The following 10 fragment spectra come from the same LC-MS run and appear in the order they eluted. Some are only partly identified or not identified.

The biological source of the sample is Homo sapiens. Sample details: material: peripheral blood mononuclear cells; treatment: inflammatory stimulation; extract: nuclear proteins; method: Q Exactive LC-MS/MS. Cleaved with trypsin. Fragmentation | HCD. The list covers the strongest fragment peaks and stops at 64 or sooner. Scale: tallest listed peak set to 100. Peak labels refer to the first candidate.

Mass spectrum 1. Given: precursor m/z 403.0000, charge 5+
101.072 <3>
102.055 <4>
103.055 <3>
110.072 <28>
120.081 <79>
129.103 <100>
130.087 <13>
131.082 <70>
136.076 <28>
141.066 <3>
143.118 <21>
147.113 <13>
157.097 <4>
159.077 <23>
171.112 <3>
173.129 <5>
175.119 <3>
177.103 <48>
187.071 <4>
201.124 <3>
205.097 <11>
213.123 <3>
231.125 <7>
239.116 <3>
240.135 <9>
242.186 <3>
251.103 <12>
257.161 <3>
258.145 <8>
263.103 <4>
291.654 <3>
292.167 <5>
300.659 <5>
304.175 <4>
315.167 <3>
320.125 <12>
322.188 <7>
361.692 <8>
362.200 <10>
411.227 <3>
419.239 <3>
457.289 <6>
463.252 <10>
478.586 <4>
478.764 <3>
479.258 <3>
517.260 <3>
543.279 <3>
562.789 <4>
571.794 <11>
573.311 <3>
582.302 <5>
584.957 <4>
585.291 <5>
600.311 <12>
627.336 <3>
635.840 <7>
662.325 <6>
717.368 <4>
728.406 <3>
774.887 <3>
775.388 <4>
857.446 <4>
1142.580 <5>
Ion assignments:
Q immonium	101.072
E immonium	102.055
H immonium	110.072
F immonium	120.081
y1-H2O	129.103
y1-NH3	130.087
a2	131.082
Y immonium	136.076
b2-H2O	141.066
internal AV-CO	143.118
y1	147.113
internal VG	157.097
b2	159.077
internal AV	171.112
internal GF-CO	177.103
internal GE	187.071
internal GF	205.097
internal HT	239.116
b3-H2O	240.135
y2-H2O	257.161
b3	258.145
internal FD	263.103
y5-H2O²⁺	291.654
internal YK	292.167
y5²⁺	300.659
b4	315.167
internal GFD	320.125
y3	362.200
y4	463.252
y12³⁺	478.586
y8²⁺	478.764
y9²⁺	543.279
y10-H2O²⁺	562.789
y10²⁺	571.794
y5-H2O	582.302
y15³⁺	584.957
y15³⁺ 13C	585.291
y5	600.311
y11²⁺	635.840
y12²⁺	717.368
y6	728.406
y13²⁺	774.887
y13²⁺ 13C	775.388
y7	857.446
y10	1142.580
Best candidate: SAVGFDYKGEVEKHTSQK at M+1, 90%
Protein match: Hematopoietic lineage cell-specific protein (HCLS1, P14317) | Stretches of unproven order: S1-A2, S16-Q17

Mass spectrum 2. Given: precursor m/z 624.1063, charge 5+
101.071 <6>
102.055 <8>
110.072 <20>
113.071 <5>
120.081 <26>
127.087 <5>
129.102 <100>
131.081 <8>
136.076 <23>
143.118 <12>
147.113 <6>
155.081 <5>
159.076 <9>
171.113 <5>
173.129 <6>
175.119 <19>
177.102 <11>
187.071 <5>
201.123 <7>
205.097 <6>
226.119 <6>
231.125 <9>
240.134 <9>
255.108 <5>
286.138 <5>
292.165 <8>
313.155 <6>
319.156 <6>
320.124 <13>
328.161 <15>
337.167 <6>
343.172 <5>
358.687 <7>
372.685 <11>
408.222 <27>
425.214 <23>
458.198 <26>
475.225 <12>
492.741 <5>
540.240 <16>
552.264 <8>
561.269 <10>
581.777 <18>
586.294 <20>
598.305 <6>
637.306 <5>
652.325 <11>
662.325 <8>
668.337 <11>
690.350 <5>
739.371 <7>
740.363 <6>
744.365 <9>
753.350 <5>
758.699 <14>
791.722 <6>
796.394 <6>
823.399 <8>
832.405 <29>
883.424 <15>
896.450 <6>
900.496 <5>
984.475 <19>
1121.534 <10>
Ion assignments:
Q immonium	101.071
E immonium	102.055
H immonium	110.072
F immonium	120.081
internal SA-CO	131.081
Y immonium	136.076
internal AV-CO	143.118
internal SA	159.076
internal AV	171.113
y1	175.119
internal GF-CO	177.102
internal AD	187.071
internal GF	205.097
b2-NH3	255.108
internal GEV	286.138
internal YK	292.165
internal GFD	320.124
b6-H2O²⁺	328.161
b6²⁺	337.167
b3	343.172
b7²⁺	372.685
y3	425.214
b4	458.198
y8²⁺	492.741
y4	540.240
y9-H2O²⁺	552.264
y9²⁺	561.269
b11²⁺	581.777
b5	586.294
y16³⁺	652.325
y5	668.337
y12²⁺	739.371
b7	744.365
y19³⁺	758.699
y20³⁺	791.722
y6	796.394
y14-H2O²⁺	823.399
y14²⁺	832.405
y7	883.424
y15²⁺	896.450
y8	984.475
y9	1121.534
Best candidate: DRADKSAVGFDYKGEVEKHTSQKDYSR, 99%
Protein match: Hematopoietic lineage cell-specific protein (HCLS1, P14317) | Stretches of unproven order: D1-A3, G9-D11, G14-E15, V16-K18, Y25-S26

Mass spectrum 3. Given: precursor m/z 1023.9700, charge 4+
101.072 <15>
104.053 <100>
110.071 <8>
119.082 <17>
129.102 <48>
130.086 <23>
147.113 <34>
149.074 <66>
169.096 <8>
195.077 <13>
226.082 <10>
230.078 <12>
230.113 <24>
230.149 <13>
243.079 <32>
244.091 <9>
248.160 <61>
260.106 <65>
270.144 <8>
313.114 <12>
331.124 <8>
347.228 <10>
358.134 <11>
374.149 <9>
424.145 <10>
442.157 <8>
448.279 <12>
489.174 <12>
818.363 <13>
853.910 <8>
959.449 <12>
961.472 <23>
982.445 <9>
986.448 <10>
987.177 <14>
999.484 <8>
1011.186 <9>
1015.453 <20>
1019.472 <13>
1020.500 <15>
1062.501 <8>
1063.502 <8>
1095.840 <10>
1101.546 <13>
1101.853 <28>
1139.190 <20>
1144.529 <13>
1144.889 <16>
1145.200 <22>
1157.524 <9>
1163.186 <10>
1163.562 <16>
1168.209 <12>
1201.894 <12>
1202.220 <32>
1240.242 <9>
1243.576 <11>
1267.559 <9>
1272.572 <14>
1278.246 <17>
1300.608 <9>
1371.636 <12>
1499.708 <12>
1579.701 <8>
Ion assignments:
Q immonium	101.072
M immonium	104.053
y1-H2O	129.102
y1-NH3	130.086
y1	147.113
internal EN-H2O	226.082
internal ND	230.078
y2-H2O	230.149
b2-NH3	243.079
internal EN	244.091
y2	248.160
b2	260.106
internal NDT-H2O	313.114
internal NDT	331.124
y3	347.228
internal QND	358.134
b3	374.149
y4	448.279
b4	489.174
y16²⁺	999.484
p-NH3⁴⁺	1019.472
y25³⁺	1020.500
y26³⁺	1063.502
y28³⁺	1144.529
y29³⁺	1168.209
y30³⁺	1201.894
y30³⁺ 13C	1202.220
y31³⁺	1240.242
y32³⁺	1278.246
y21²⁺	1300.608
Best candidate: MQNDTAENETTEKEEKSESRQERYEIEETETVTK at M+1, 90%
Protein match: Caldesmon (CALD1, Q05682) | Stretches of unproven order: M1-Q2, E7-N8, T10-K13, E14-E18, S19-E30

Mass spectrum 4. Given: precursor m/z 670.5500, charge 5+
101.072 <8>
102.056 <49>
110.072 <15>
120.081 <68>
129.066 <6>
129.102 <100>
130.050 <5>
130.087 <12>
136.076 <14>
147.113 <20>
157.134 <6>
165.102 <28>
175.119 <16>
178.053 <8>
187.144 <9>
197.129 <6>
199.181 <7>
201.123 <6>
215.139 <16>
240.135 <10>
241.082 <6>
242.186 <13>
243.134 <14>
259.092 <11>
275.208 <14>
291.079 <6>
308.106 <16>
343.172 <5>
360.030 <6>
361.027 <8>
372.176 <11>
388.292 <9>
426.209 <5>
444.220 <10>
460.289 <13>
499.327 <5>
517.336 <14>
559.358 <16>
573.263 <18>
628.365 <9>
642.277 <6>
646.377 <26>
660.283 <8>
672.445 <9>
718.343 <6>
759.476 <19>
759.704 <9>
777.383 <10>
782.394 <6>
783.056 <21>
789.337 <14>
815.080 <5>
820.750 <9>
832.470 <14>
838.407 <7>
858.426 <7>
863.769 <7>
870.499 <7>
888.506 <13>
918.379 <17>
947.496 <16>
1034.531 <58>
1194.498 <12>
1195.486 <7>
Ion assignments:
Q immonium	101.072
E immonium	102.056
F immonium	120.081
y1-H2O	129.102
y1-NH3	130.087
y1	147.113
y2	275.208
b3	343.172
internal ELE	372.176
y3	388.292
b4-H2O	426.209
b4	444.220
y4-H2O	499.327
y4	517.336
b5	573.263
y5-H2O	628.365
y5	646.377
b12²⁺	718.343
b19³⁺	759.704
b13²⁺	782.394
b7	789.337
y7-H2O	870.499
y7	888.506
b8	918.379
b10	1194.498
Best candidate: RGETESEEFEKLKQKQQ(deam)EAALELEELKK, 35%; alternatively RGETESEEFEKLKQKQ(deam)QEAALELEELKK, 30%; alternatively RGETESEEFEKLKQ(deam)KQQEAALELEELKK, 25%; alternatively RGETESEEFEKLKQKQQEAALELEELKK at M+1, 5%
Protein match: Caldesmon (CALD1, Q05682)
Further peaks fit a co-eluting peptide: FC(cam)SDC(cam)IVTALR (2+), giving y1 175.119, b2 308.106, y4 460.289, y5 559.358, y6 672.445, y7 832.470, y8 947.496, y9 1034.531

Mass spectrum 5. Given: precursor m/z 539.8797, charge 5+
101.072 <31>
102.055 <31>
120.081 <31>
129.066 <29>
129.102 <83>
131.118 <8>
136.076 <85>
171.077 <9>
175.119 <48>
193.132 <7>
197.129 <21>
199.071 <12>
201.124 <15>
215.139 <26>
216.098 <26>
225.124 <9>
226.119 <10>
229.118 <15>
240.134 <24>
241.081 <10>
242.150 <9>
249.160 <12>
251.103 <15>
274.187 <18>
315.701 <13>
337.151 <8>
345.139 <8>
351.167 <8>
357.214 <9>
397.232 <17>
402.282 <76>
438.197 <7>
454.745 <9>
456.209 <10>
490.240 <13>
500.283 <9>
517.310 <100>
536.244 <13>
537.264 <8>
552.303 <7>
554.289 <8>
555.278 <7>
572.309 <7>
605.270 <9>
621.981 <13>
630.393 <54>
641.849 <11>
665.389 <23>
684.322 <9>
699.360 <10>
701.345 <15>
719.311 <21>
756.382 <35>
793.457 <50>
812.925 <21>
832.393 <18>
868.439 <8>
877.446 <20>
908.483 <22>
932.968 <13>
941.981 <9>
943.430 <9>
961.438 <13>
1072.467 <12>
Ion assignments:
Q immonium	101.072
E immonium	102.055
F immonium	120.081
Y immonium	136.076
y1	175.119
y3-NH3²⁺	193.132
b2-NH3	199.071
internal VE-CO	201.124
b2	216.098
internal VE	229.118
internal LQ	242.150
y2	274.187
y5²⁺	315.701
b3	345.139
internal EKV	357.214
y6²⁺	397.232
y3	402.282
y7²⁺	454.745
b4-NH3	456.209
internal DRFA	490.240
y4-NH3	500.283
y4	517.310
b5-H2O	554.289
b5-NH3	555.278
b5	572.309
y5	630.393
y10²⁺	641.849
b6-NH3	684.322
y11²⁺	699.360
b6	701.345
y12²⁺	756.382
y6	793.457
y13²⁺	812.925
y14-H2O²⁺	868.439
y14²⁺	877.446
y7	908.483
y15-NH3²⁺	932.968
Best candidate: TNEKVELQELNDRFAN(deam)YIDKVR, 99%
Protein match: Vimentin (VIM, P08670) | Stretches of unproven order: T1-N2, K4-V5, L7-Q8, R13-A15

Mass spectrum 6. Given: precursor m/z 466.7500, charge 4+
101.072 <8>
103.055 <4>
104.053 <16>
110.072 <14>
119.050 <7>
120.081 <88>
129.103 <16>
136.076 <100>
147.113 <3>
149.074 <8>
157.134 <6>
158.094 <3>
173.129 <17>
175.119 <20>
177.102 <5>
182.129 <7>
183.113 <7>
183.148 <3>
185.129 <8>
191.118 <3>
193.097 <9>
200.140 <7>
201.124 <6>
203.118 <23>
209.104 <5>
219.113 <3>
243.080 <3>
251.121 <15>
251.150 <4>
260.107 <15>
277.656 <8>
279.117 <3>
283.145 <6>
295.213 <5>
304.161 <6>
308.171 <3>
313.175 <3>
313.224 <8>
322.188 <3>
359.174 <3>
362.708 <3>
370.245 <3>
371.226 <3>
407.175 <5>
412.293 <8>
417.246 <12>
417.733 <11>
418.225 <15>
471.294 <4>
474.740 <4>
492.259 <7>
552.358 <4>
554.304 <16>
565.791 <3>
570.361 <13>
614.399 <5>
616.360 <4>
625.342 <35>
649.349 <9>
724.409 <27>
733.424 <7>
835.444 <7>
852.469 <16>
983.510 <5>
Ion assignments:
Q immonium	101.072
M immonium	104.053
H immonium	110.072
F immonium	120.081
Y immonium	136.076
internal AL-CO	157.134
y1-NH3	158.094
internal VT-CO	173.129
y1	175.119
b2-H2O	182.129
b2-NH3	183.113
internal AL	185.129
b2	200.140
internal VT	201.124
internal AH	209.104
internal FM-CO	251.121
internal HL	251.150
internal MQ	260.107
y4²⁺	277.656
internal FM	279.117
b3-H2O	295.213
y2	304.161
internal VAH	308.171
y5²⁺	313.175
b3	313.224
internal AHL	322.188
internal MQV	359.174
y6²⁺	362.708
internal FMQ	407.175
b4	412.293
y3	417.246
y7-H2O²⁺	417.733
y7-NH3²⁺	418.225
y8²⁺	492.259
y4	554.304
y9²⁺	565.791
b6	570.361
y5	625.342
y6	724.409
b7	733.424
y7-NH3	835.444
y7	852.469
y8	983.510
Best candidate: KALVTGYFMQVAHLER at M+1, 90%
Protein match: ATP-dependent RNA helicase DHX15 (DHX15, O43143) | Stretches of unproven order: K1-A2, T5-G6

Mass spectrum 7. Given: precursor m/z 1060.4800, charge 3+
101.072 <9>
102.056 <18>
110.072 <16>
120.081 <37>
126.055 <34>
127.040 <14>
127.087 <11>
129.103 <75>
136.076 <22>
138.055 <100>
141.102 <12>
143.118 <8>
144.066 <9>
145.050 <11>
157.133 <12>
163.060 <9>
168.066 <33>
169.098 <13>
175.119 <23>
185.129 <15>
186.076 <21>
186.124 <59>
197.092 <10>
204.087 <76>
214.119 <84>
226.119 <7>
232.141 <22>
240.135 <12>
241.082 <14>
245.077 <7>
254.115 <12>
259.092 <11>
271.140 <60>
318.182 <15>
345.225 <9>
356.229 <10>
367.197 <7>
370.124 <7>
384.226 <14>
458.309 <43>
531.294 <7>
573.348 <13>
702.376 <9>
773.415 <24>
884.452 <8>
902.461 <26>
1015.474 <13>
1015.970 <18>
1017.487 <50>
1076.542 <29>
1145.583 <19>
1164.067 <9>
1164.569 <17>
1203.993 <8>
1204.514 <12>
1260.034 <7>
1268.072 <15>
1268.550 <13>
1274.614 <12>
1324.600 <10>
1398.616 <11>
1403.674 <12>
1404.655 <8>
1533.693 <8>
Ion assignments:
E immonium	102.056
F immonium	120.081
y1	175.119
a2	186.124
b2-NH3	197.092
b2	214.119
y2	232.141
internal EE-H2O	241.082
internal N(deam)E	245.077
b3-NH3	254.115
internal EE	259.092
b3	271.140
internal GIF	318.182
y3	345.225
a4	356.229
b4-NH3	367.197
b4	384.226
y4	458.309
b5	531.294
y6	702.376
y7	773.415
y8-H2O	884.452
y8	902.461
y9	1017.487
y10	1145.583
y21-NH3²⁺	1260.034
y21²⁺	1268.550
y11	1274.614
y23²⁺	1398.616
y12	1403.674
Best candidate: NVGIFLKN(deam)EDEEEEEEEKDEAEDLLGR, 95%
Protein match: FACT complex subunit SPT16 (SUPT16H, Q9Y5B9) | Stretches of unproven order: N1-V2, K7-E15, E22-D23

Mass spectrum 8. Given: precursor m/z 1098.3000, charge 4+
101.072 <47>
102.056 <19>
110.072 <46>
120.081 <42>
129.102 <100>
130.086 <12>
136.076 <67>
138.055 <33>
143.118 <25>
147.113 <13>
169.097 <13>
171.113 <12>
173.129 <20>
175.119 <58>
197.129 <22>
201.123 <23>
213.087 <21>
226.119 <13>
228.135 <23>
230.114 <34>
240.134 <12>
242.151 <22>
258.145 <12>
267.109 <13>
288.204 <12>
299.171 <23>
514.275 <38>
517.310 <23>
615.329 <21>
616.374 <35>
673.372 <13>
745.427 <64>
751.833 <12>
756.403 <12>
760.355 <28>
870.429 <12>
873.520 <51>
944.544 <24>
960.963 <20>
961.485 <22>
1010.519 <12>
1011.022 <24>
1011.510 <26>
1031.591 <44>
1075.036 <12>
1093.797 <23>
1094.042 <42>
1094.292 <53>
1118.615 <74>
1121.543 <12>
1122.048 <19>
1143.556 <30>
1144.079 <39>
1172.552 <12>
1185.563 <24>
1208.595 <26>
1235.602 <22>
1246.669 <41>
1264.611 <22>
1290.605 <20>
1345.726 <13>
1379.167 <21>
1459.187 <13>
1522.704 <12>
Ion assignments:
Q immonium	101.072
H immonium	110.072
Y immonium	136.076
internal VT-CO	173.129
y1	175.119
internal VT	201.123
internal VQ	228.135
internal TQ	230.114
internal KE-H2O	240.134
internal QI	242.151
internal KE	258.145
internal EH	267.109
y2	288.204
b4	514.275
y4	517.310
y11-NH3²⁺	615.329
y5	616.374
y12²⁺	673.372
y6	745.427
b12-NH3²⁺	751.833
b6	756.403
b12²⁺	760.355
b7	870.429
y7	873.520
y8	944.544
y19²⁺	1010.519
y19²⁺ 13C	1011.022
y9	1031.591
y20²⁺	1075.036
p-NH3⁴⁺	1093.797
p-NH3⁴⁺ 13C	1094.042
p-NH3⁴⁺ 13C2	1094.292
y10	1118.615
y21²⁺	1143.556
b19²⁺	1185.563
y11	1246.669
y23²⁺	1264.611
b10	1290.605
y12	1345.726
y25²⁺	1379.167
b26²⁺	1522.704
Best candidate: NRKDIENQYETQITQIEHEVSSSGQEVQSSAKEVTQLR at M+1, 85%; alternatively none of these, 15%
Protein match: Keratin, type I cytoskeletal 9 (KRT9, P35527) | Stretches of unproven order: N1-D4, I5-E6, Q8-E10, T11-Q12, T14-Q15, I16-E17, V20-E26, T35-Q36

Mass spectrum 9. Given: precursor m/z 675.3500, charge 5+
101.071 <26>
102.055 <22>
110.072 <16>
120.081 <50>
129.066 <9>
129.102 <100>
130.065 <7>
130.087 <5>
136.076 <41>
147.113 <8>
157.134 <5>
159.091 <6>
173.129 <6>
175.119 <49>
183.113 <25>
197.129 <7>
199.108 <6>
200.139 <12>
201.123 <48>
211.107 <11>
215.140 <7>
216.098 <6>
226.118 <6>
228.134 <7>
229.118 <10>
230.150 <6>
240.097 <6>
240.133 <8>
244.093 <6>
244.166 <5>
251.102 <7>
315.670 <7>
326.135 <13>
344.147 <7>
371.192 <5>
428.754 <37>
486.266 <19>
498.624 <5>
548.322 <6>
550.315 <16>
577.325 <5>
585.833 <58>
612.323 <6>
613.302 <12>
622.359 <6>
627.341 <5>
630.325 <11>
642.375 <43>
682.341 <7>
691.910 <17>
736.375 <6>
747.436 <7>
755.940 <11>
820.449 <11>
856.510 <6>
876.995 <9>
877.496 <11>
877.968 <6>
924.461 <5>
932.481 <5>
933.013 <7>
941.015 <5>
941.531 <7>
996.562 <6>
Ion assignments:
Q immonium	101.071
a1	102.055
Y immonium	136.076
y1	175.119
internal AK	200.139
a2	201.123
b2-H2O	211.107
internal DQ-CO	216.098
internal QV	228.134
b2	229.118
internal DQ	244.093
y5²⁺	315.670
b3-H2O	326.135
b3	344.147
internal LEQ	371.192
y7²⁺	428.754
y8²⁺	486.266
y9²⁺	550.315
y10-NH3²⁺	577.325
y10²⁺	585.833
y5-H2O	612.323
y5-NH3	613.302
y5	630.325
y11²⁺	642.375
b6-H2O	682.341
y12²⁺	691.910
y13-NH3²⁺	747.436
y13²⁺	755.940
y14²⁺	820.449
y7	856.510
y15²⁺	876.995
y15²⁺ 13C	877.496
y16-NH3²⁺	933.013
y16²⁺	941.531
y17-H2O²⁺	996.562
Best candidate: EVDLKDYEDQQKQ(deam)LEQVIAKDLLPSRDR, 45%; alternatively EVDLKDYEDQQ(deam)KQLEQVIAKDLLPSRDR, 20%; alternatively EVDLKDYEDQ(deam)QKQLEQVIAKDLLPSRDR, 20%; alternatively EVDLKDYEDQQKQLEQVIAKDLLPSRDR at M+1, 5%
Protein match: Fibrinogen alpha chain (FGA, P02671)

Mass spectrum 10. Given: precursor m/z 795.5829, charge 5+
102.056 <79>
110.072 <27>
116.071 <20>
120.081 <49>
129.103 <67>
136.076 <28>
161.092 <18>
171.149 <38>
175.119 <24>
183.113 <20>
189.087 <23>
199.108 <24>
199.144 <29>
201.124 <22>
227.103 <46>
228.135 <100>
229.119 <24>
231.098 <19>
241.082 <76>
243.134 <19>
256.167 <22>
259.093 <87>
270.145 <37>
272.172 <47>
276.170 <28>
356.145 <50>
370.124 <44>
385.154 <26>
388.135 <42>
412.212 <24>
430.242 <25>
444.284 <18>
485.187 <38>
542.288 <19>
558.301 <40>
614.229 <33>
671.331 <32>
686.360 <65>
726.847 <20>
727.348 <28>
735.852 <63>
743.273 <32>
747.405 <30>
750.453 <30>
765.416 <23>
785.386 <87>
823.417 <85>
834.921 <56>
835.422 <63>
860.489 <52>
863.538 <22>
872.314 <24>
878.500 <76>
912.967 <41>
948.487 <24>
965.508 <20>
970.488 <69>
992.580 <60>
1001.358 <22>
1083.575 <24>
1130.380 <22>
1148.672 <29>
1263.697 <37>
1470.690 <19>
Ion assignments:
E immonium	102.056
H immonium	110.072
F immonium	120.081
a2	161.092
internal VV-CO	171.149
y1	175.119
internal TV-H2O	183.113
b2	189.087
internal TP	199.108
internal VV	199.144
internal TV	201.124
internal PE	227.103
internal AGV	228.135
internal VE	229.119
internal EE-CO	231.098
internal EE-H2O	241.082
internal EL	243.134
internal GVV	256.167
internal EE	259.093
b3-H2O	270.145
y2	272.172
internal FK	276.170
internal PEE	356.145
internal EEE-H2O	370.124
internal EEE	388.135
y7²⁺	412.212
y4	430.242
internal KTTI	444.284
internal PEEE	485.187
y9²⁺	542.288
y5	558.301
internal PEEEE	614.229
y11²⁺	671.331
y6	686.360
y12-H2O²⁺	726.847
y12-H2O²⁺ 13C	727.348
y12²⁺	735.852
internal PEEEEE	743.273
b7-H2O	747.405
b7	765.416
y13²⁺	785.386
y7	823.417
y14²⁺	834.921
y14²⁺ 13C	835.422
b8-H2O	860.489
b8	878.500
y16²⁺	912.967
y17²⁺	948.487
y8	970.488
y9	1083.575
y12	1470.690
Best candidate: STVFKTTIPEEEEEEEEAAGVVVEEELFHQQGTPR, 99%
Protein match: Lamin-B1 (LMNB1, P20700) | Stretches of unproven order: S1-T2, V3-T7, P9-A18, G20-V21, G32-T33